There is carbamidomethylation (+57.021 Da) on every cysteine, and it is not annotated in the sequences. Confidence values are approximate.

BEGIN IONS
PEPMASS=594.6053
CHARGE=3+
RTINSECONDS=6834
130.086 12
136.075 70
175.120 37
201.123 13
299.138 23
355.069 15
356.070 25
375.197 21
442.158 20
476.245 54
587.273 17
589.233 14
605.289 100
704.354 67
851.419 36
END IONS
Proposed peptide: YYDFVDQFVQ(+0.98)TAER (99%)
PTMs: deamidation on Q10
Molecular formula: C82H112N18O27
Theoretical neutral mass: 1780.7944 Da
Mass error: -0.2 ppm
Matched intensity: 87%
From protein: Malolactic enzyme (IGS65_008360, A0AAX1K1Q5)
Location: 211-224
Organism: Streptococcus mutans
Assignments:
175.120 → y1+
375.197 → y3+
476.245 → y4+
605.289 → y5+
704.354 → y6+
851.419 → y7+
442.158 → b3+
589.233 → b4+
587.273 → y5-H2O+
299.138 → a2+
136.075 → imm(Y)

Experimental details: The sample was taken from Streptococcus mutans serotype C. Enzyme: trypsin. Data were collected on Q Exactive HF.